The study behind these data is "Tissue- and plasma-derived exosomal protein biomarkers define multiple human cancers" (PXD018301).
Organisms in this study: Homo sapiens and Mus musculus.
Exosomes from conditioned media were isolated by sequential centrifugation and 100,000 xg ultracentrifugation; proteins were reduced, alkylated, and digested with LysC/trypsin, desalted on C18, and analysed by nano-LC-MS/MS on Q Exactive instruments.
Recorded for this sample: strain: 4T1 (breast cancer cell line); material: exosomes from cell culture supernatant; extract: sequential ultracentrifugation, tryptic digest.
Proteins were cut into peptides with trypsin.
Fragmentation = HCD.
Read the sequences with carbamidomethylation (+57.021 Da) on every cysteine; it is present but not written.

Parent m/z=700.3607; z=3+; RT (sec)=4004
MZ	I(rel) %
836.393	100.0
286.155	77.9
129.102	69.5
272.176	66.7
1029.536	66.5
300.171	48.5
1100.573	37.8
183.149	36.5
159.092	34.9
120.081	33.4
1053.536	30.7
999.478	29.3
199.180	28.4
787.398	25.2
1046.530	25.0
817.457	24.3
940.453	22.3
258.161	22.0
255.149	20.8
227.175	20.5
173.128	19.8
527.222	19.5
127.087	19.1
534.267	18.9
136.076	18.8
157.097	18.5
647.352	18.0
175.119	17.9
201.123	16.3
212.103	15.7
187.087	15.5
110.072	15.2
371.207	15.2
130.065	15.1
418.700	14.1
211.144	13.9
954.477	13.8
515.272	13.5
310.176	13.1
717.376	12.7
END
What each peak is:
310.176 y2
836.393 y6
418.700 y6++
1046.530 y8
157.097 b2
940.453 b9
1053.536 b10
129.102 a2
527.222 internal-PNWE
110.072 imm H
120.081 imm F
136.076 imm Y
159.092 imm W
Peptide candidates:
1) GVSSPDHIFLPIPNWEYK	0.90
Modified residues: none; Calculated mass: 2098.0524 Da; Intensity explained: 36%; Backbone bonds with an ion: 5 of 17; Measured neutral mass: 2098.060 Da; Order taken from the database: G1-V2, S3-F9, P11-I12, P13-E16, Y17-K18
Probable second peptide in the scan: WLAPDGLIFPDR, charge 2, m/z 700.37; its peaks: y1 175.119, b2 300.171, b3 371.207, y4 534.267, y5 647.352, y7 817.457, y9 1029.536, y10 1100.573